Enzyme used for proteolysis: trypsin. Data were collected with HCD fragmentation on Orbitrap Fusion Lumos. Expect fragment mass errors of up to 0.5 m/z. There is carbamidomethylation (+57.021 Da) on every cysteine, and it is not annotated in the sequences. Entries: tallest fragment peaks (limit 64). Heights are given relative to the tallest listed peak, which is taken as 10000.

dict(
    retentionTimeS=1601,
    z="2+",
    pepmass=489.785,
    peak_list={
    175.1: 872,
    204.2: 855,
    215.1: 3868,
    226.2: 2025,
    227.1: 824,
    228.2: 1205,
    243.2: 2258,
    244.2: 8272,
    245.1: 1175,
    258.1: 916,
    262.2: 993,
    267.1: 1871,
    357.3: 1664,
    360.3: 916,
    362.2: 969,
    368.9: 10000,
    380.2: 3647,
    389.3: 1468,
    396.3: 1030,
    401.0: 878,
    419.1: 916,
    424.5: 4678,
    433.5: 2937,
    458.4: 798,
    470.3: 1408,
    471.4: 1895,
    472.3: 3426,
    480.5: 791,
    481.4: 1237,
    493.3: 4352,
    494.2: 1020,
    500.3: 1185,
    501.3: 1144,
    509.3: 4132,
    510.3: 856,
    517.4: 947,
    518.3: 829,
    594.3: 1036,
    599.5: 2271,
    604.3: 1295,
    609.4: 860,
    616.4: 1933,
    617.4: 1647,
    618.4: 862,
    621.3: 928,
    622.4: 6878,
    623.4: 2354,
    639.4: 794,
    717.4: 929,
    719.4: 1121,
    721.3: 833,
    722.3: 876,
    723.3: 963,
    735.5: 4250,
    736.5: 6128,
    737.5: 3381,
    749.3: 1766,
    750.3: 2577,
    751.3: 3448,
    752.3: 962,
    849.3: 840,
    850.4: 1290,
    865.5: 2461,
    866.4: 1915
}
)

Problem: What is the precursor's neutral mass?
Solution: Multiplying (m/z − 1.00728) by 2 gives a neutral mass of 977.555 Da.

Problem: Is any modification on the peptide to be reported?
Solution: None.

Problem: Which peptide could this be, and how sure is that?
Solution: IEHELLPK
How sure: 0.99

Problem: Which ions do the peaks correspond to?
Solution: {"a2": 215.1, "y2-18 or b2-17": 226.2, "b2": 243.2, "y2": 244.2, "y3": 357.3, "b3-18": 362.2, "y6(2+)": 368.9, "b3": 380.2, "y7(2+)": 433.5, "y4": 470.3, "b4": 509.3, "b4 M+1": 510.3, "y5": 599.5, "b5-18": 604.3, "b5": 622.4, "b5 M+1": 623.4, "b6-18": 717.4, "y6-17": 719.4, "b6": 735.5, "y6": 736.5, "y6 M+1": 737.5, "y7": 865.5}